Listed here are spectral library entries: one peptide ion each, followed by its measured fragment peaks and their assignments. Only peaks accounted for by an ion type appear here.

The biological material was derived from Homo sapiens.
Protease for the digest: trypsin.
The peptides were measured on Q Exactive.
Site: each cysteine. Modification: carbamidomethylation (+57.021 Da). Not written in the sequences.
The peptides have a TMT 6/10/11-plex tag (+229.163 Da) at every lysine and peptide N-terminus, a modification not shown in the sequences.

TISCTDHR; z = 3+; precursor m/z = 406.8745
1) (110.0711, 45) immonium H
2) (112.0867, 9) immonium R-NH3
3) (133.0428, 28) immonium C(cam)
4) (156.5922, 9) y2^2
5) (157.1077, 4) y1-H2O
6) (158.0923, 15) y1-NH3
7) (175.1186, 79) y1
8) (214.1055, 4) y3^2
9) (225.0979, 3) internal DH-CO
10) (230.1697, 56) cleaved tag
11) (253.0923, 6) internal DH
12) (294.1667, 8) y2-H2O
13) (295.1505, 6) y2-NH3
14) (303.2225, 24) a1
15) (312.1771, 100) y2
16) (331.2172, 79) b1
17) (410.1768, 2) y3-NH3
18) (416.3064, 22) a2
19) (426.2912, 8) b2-H2O
20) (427.2042, 6) y3
21) (444.3011, 46) b2
22) (503.3383, 7) a3
23) (513.3229, 20) b3-H2O
24) (528.2521, 8) y4
25) (531.3322, 22) b3
26) (671.2601, 2) y5-NH3
27) (688.2829, 4) y5
28) (775.3145, 3) y6
Est. probability: 99%